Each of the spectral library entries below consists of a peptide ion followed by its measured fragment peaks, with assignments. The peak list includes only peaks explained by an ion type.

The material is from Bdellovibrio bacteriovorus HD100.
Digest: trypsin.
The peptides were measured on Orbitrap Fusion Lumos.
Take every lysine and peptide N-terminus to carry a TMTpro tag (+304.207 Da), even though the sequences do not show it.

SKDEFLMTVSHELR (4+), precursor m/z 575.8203
1085.58,3 <y9>
972.49,18 <y8>
954.49,4 <y8-H2O>
841.45,29 <y7>
824.43,3 <y7-H2O 13C>
823.44,3 <y7-H2O>
771.92,11 <b8-H2O^2>
740.40,16 <y6>
730.41,11 <b7^2>
664.89,49 <b6^2>
641.34,44 <y5>
608.35,100 <b5^2>
554.30,14 <y4>
534.81,79 <b4^2>
470.29,25 <b3^2>
467.22,3 <int(SHEL)>
417.25,6 <y3>
412.78,8 <b2^2>
370.71,5 <y6^2>
354.14,3 <int(SHE)>
321.17,9 <y5^2>
288.20,8 <y2>
277.65,5 <y4^2>
245.08,3 <int(DE)>
225.10,3 <int(SH)>
175.12,9 <y1>
120.08,14 <immonium F>
ID confidence: 0.99

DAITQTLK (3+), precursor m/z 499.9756
776.49,7 <y4-NH3>
705.41,16 <b4>
687.40,18 <b4-H2O>
665.45,26 <y3>
604.36,63 <b3>
576.37,16 <a3>
564.40,33 <y2>
491.28,89 <b2>
451.32,100 <y1>
420.24,29 <b1>
388.25,7 <y4-H2O^2>
305.21,17 <whole tag>
ID confidence: 0.99

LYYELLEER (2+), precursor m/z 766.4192
1114.54,54 <y8>
986.55,41 <b5>
951.48,24 <y7>
873.47,74 <b4>
659.37,54 <y5>
581.36,31 <b2>
418.30,32 <b1>
305.21,25 <whole tag>
304.16,100 <y2>
175.12,54 <y1>
ID confidence: 0.99

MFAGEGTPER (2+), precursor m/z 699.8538
998.49,37 <b7>
980.48,6 <b7-H2O>
970.50,22 <a7>
963.45,70 <y9>
897.44,31 <b6>
840.42,44 <b5>
816.38,26 <y8>
812.43,8 <a5>
799.36,5 <y8-NH3>
745.35,28 <y7>
728.32,7 <y7-NH3>
711.38,23 <b4>
690.85,16 <precursor-H2O^2>
654.36,30 <b3>
626.37,4 <a3>
583.32,31 <b2>
559.28,84 <y5>
555.33,9 <a2>
541.27,8 <y5-H2O>
502.26,4 <y4>
485.23,6 <y4-NH3>
484.25,9 <y4-H2O>
436.25,74 <b1>
408.26,15 <a1>
405.18,4 <int(FAGE)>
401.21,35 <y3>
384.19,100 <y3-NH3>
305.21,26 <whole tag>
287.14,4 <y2-NH3>
175.12,64 <y1>
ID confidence: 0.99